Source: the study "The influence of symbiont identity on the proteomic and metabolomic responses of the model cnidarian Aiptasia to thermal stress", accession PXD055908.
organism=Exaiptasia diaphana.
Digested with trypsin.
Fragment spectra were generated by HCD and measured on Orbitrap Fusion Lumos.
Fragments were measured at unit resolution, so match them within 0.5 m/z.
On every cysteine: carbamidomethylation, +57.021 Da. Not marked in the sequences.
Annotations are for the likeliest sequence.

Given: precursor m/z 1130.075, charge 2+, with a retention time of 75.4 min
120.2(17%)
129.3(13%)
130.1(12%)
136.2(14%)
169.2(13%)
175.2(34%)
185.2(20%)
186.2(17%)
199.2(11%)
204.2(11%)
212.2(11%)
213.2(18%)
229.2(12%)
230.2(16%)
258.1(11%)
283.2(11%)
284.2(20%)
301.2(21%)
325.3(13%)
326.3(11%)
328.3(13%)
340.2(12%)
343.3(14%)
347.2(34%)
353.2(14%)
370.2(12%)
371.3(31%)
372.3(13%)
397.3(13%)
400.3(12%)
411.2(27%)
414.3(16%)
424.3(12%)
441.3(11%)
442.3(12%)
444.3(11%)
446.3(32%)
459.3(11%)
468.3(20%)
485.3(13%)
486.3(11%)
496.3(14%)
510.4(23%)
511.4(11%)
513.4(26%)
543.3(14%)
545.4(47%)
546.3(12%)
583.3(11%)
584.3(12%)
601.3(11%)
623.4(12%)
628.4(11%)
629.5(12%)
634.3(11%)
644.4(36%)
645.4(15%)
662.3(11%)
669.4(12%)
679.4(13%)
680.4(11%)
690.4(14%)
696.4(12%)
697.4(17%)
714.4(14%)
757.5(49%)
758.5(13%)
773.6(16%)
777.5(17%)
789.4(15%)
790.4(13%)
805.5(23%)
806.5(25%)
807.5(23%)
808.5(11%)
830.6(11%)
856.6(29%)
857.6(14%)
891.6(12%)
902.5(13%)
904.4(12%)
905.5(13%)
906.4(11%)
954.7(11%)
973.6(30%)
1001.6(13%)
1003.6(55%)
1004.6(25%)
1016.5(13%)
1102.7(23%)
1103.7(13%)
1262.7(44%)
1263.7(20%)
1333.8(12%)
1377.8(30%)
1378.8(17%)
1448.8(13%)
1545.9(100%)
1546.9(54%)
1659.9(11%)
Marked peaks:
y1 +R	175.2
y3 +GD	347.2
y4 +V	446.3
y5 +V	545.4
y6 +V	644.4
y7 +L	757.5
y8 +V	856.6
y9 +F	1003.6
y10 +V	1102.7
y11 +C	1262.7
y12 +D	1377.8
y13 +A	1448.8
y14 +P	1545.9
y14²⁺	773.6
y15 +N	1659.9
y15²⁺	830.6
b2 +VL	213.2
b3 +D	328.3
b4 +N	442.3
b5 +A	513.4
b7 +SN	714.4
b4-H2O	424.3
b5-NH3	496.3
b6-NH3	583.3
b7-H2O	696.4
b7-NH3	697.4
a2	185.2
a4	414.3
a5	485.3
imm F	120.2
y5 13C	546.3
y6 13C	645.4
y7 13C	758.5
y8 13C	857.6
y9 13C	1004.6
y10 13C	1103.7
y11 13C	1263.7
y12 13C	1378.8
y14 13C	1546.9
Assignment: VLDNASNPADCVFVLVVVGDR
Probability correct: 99%
PTMs: only the fixed ones | Formula: C98H159N27O32S | Monoisotopic mass: 2258.1365 Da | Intensity explained: 52% | From protein: Thioredoxin domain-containing protein 17 (A0A913WT81) | Position in protein: 60-80 | Species: Exaiptasia diaphana